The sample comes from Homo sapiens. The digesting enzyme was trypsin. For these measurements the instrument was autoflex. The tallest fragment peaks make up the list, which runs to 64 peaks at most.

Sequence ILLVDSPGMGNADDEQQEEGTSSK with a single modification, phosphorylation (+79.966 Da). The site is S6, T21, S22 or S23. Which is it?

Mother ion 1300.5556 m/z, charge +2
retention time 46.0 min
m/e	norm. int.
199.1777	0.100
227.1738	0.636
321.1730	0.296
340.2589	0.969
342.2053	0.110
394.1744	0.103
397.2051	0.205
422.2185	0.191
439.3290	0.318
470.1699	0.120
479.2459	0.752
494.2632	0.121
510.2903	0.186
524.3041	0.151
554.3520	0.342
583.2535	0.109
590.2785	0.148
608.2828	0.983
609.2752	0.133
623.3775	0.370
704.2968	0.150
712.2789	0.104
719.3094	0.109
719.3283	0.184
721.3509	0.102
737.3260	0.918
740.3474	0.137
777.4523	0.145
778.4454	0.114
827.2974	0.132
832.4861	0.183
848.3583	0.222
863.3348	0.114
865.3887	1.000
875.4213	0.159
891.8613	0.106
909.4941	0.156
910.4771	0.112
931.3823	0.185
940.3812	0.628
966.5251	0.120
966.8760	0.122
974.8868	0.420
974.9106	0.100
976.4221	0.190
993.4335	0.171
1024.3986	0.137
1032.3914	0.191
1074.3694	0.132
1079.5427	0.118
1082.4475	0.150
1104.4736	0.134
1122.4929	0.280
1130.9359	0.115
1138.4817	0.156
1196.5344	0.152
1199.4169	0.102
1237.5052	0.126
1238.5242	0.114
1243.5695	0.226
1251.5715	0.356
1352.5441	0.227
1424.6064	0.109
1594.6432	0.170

Modified at S6: ILLVDS(+79.97)PGMGNADDEQQEEGTSSK. Take y6 at 608.2828, y7 at 737.3260 and y8 at 865.3887: this evidence fits S6 and not T21. y6 at 608.2828, y7 at 737.3260 and y8 at 865.3887 can be explained by S6 but not by S22. The assignment to S6 agrees with y6 at 608.2828, y7 at 737.3260 and y8 at 865.3887, while the assignment to S23 does not.

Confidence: 0.99
Annotation:
m/z 199.1777: a2
m/z 227.1738: b2
m/z 321.1730: y3
m/z 340.2589: b3
m/z 422.2185: y4
m/z 439.3290: b4
m/z 479.2459: y5
m/z 554.3520: b5
m/z 590.2785: y6-H2O
m/z 608.2828: y6
m/z 623.3775: b6-H3PO4
m/z 719.3283: y7-H2O
m/z 721.3509: b6
m/z 737.3260: y7
m/z 777.4523: b8-H3PO4
m/z 848.3583: y8-NH3
m/z 863.3348: y16 2+
m/z 865.3887: y8
m/z 875.4213: b8
m/z 891.8613: y17 2+
m/z 931.3823: y18-H2O 2+
m/z 940.3812: y18 2+
m/z 974.8868: y19-H3PO4 2+
m/z 976.4221: y9-NH3
m/z 993.4335: y9
m/z 1032.3914: y20-H3PO4 2+
m/z 1079.5427: b11-H3PO4
m/z 1104.4736: y10-H2O
m/z 1122.4929: y10
m/z 1130.9359: y21 2+
m/z 1138.4817: y22-H3PO4 2+
m/z 1237.5052: y11
m/z 1251.5715: precursor-H3PO4 2+
m/z 1352.5441: y12
m/z 1594.6432: y15